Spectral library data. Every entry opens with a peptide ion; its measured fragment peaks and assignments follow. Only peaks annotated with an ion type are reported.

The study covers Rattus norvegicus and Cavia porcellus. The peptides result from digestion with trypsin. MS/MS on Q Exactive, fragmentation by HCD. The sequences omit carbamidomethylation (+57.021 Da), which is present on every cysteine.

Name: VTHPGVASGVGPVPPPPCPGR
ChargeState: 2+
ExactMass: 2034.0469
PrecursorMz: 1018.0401
• 155.082(10) internal PG
• 158.093(6) y1-NH3
• 175.120(20) y1
• 201.124(5) b2
• 235.121(15) internal HP
• 254.151(15) internal PGV
• 312.167(6) y3-NH3
• 320.173(28) b3-H2O
• 325.188(9) internal PGVA
• 329.194(11) y3
• 338.183(36) b3
• 355.146(4) internal PPC
• 412.223(4) internal PGVAS
• 492.260(10) b5
• 549.249(4) internal PPPPC
• 563.336(8) a6
• 586.277(10) y5
• 591.329(11) b6
• 662.368(6) b7
• 666.303(11) y6-NH3
• 683.331(23) y6
• 763.358(8) y7-NH3
• 780.385(23) y7
• 788.409(4) b9-H2O
• 806.418(7) b9
• 860.411(25) y8-NH3
• 877.438(100) y8
• 905.484(10) b10
• 908.972(9) y19-H2O++
• 962.508(8) b11
• 976.510(4) y9
• 1073.560(21) y10
• 1113.565(4) y11-NH3
• 1130.587(48) y11
• 1158.639(8) b13
• 1229.653(7) y12
• 1286.674(15) y13
• 1373.706(18) y14
• 1444.745(20) y15
• 1543.808(5) y16
• 1600.844(10) y17
• 1697.893(45) y18
Certainty: 0.99

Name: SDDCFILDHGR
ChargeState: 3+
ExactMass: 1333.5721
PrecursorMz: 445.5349
• 110.072(55) immonium H
• 112.088(7) immonium R-NH3
• 120.081(100) immonium F
• 133.044(11) immonium C(cam)
• 158.093(14) y1-NH3
• 175.072(19) a2
• 175.120(53) y1
• 185.057(8) b2-H2O
• 203.067(16) b2
• 232.139(13) y2
• 299.161(5) y5++
• 300.084(5) b3-H2O
• 352.172(5) y3-NH3
• 366.178(5) internal LDH
• 369.201(68) y3
• 391.092(4) internal DDC
• 484.227(19) y4
• 597.312(30) y5
• 710.398(14) y6
• 857.469(8) y7
Certainty: 0.99

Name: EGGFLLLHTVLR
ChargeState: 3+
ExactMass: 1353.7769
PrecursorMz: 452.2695
• 102.056(7) a1
• 110.072(27) immonium H
• 112.088(4) immonium R-NH3
• 120.081(100) immonium F
• 158.093(5) y1-NH3
• 169.061(11) b2-H2O
• 173.130(5) internal TV-CO
• 175.120(17) y1
• 177.103(14) internal GF-CO
• 183.114(4) internal TV-H2O
• 199.181(13) internal LL-CO
• 201.125(7) internal TV
• 205.098(3) internal GF
• 227.177(8) internal LL
• 233.166(5) internal FL-CO
• 239.115(3) internal HT
• 244.093(4) b3
• 251.151(7) internal LH
• 261.160(2) internal FL
• 271.177(3) y2-NH3
• 288.204(4) y2
• 304.189(19) y5-H2O++
• 313.194(15) y5++
• 360.730(6) y6-H2O++
• 364.236(2) internal LLH
• 369.736(3) y6++
• 387.272(4) y3
• 488.322(17) y4
• 607.370(3) y5-H2O
• 625.381(17) y5
• 738.464(11) y6
• 851.547(3) y7
Certainty: 0.99

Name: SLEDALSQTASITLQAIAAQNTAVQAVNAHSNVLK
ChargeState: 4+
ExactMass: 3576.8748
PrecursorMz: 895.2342
• 256.166(31) internal AIA
• 260.198(45) y2
• 299.173(27) internal AVQ
• 300.158(27) internal DAL
• 313.189(46) internal LQA
• 325.189(26) internal TLQ-H2O
• 343.199(26) internal TLQ
• 498.220(61) b5-H2O
• 516.229(48) b5
• 560.348(48) y5
• 611.299(42) b6-H2O
• 629.314(49) b6
• 680.369(26) y6-NH3
• 697.404(60) y6
• 768.441(37) y7
• 826.403(29) b8-H2O
• 844.418(35) b8
• 882.485(100) y8
• 918.477(34) y18++
• 945.464(27) b9
• 981.560(69) y9
• 998.489(33) b10-H2O
• 1010.539(28) y20++
• 1016.512(31) b10
• 1035.557(27) y10-NH3
• 1052.592(96) y10
• 1085.527(33) b11-H2O
• 1086.535(40) b11-H2O iso1
• 1163.628(73) y11-NH3
• 1180.649(98) y11
• 1262.669(28) y12-NH3
• 1279.708(92) y12
• 1350.769(53) y13
• 1451.793(37) y14
• 1565.815(33) y15
Certainty: 0.99

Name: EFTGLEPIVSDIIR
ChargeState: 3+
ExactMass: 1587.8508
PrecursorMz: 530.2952
• 120.081(100) immonium F
• 158.093(13) y1-NH3
• 175.120(77) y1
• 249.124(17) a2
• 259.108(7) b2-H2O
• 271.178(16) y2-NH3
• 284.125(7) internal VSD-H2O
• 288.204(14) y2
• 302.136(9) internal VSD
• 360.156(7) b3-H2O
• 401.207(6) internal TGLE
• 401.288(41) y3
• 417.178(16) b4-H2O
• 516.317(12) y4
• 548.274(6) b5
• 603.348(58) y5
• 659.307(7) b6-H2O
• 702.417(68) y6
• 815.501(12) y7
Certainty: 0.99